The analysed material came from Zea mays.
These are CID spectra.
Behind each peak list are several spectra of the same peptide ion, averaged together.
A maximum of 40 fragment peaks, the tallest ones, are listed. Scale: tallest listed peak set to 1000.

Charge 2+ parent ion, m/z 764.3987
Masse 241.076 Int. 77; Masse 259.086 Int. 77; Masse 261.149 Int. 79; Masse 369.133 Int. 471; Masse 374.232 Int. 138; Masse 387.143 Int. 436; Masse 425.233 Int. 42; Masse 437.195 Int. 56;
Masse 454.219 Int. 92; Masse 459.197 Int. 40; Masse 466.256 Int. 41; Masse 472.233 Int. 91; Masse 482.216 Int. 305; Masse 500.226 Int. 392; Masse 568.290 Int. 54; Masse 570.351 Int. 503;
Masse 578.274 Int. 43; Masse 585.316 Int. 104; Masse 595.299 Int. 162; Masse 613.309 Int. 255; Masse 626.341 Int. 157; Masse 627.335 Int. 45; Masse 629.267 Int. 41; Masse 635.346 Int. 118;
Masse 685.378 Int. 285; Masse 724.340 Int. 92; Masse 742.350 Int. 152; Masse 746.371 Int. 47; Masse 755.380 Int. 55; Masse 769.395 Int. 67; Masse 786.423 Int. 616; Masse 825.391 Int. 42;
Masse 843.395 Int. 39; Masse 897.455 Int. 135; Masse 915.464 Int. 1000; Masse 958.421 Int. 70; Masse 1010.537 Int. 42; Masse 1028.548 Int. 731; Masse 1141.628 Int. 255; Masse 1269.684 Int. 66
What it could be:
* EEQLLETDPVLNK (very high, 99%)
PTMs: none; Molecular formula: C66H110N16O25; Order not shown by the fragments: P9-V10, N12-K13
Peaks accounted for:
* 915.464 = y8
* 1028.548 = y9
* 786.423 = y7
* 570.351 = y5
* 369.133 = b3-H2O
* 387.143 = b3
* 500.226 = b4
* 482.216 = b4-H2O
* 685.378 = y6
* 613.309 = b5
* 1141.628 = y10
* 595.299 = b5-H2O
* 626.341 = y11-H2O^2+
* 742.350 = b6
* 374.232 = y3
* 897.455 = y8-H2O
* 635.346 = y11^2+
* 585.316 = a5
* 724.340 = b6-H2O
* 472.233 = a4
* 261.149 = y2
* 259.086 = b2
* 241.076 = b2-H2O
* 958.421 = b8
* 769.395 = y7-NH3
* 1269.684 = y11
* 755.380 = p-H2O^2+
* 825.391 = b7-H2O
* 1010.537 = y9-H2O
* 425.233 = internal-DPVL
* 459.197 = internal-LETD
* 843.395 = b7